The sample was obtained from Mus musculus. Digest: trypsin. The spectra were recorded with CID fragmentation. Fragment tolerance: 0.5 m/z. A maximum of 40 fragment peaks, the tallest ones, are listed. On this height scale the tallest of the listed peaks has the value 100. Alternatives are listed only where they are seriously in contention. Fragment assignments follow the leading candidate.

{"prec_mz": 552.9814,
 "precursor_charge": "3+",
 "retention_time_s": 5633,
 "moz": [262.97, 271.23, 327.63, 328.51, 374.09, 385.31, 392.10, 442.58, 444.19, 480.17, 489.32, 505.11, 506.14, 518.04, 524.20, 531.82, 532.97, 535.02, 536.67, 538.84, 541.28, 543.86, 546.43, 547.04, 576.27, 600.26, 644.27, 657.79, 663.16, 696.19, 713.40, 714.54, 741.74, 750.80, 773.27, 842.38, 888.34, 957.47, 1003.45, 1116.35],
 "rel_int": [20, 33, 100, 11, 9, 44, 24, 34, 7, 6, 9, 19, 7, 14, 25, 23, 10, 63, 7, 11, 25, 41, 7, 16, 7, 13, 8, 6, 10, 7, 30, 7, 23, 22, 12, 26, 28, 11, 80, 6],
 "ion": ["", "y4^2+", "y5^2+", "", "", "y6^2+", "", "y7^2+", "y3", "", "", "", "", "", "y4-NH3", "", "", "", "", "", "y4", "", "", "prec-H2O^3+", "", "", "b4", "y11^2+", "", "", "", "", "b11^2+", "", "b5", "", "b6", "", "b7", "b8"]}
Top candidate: (+229.16)-LLGMEDDIPLRR
Match probability: 99%
Mods: a TMT 6/10/11-plex tag on the N-terminus | Molecular formula: C69[13C]4H126N19[15N]O21S | Calculated mass: 1655.9232 Da | Precursor error: -0.5 ppm | Share of listed intensity explained: 52% | Cleavages seen: 8 of 11 | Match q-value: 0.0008 | Source protein: Transient receptor potential cation channel subfamily M member 3 (Trpm3, J9SQF3) | Position in protein: 622-633 | Protein's organism: Mus musculus | Precursor neutral mass: 1655.922 Da | Order not shown by the fragments: L2-M4, L10-R11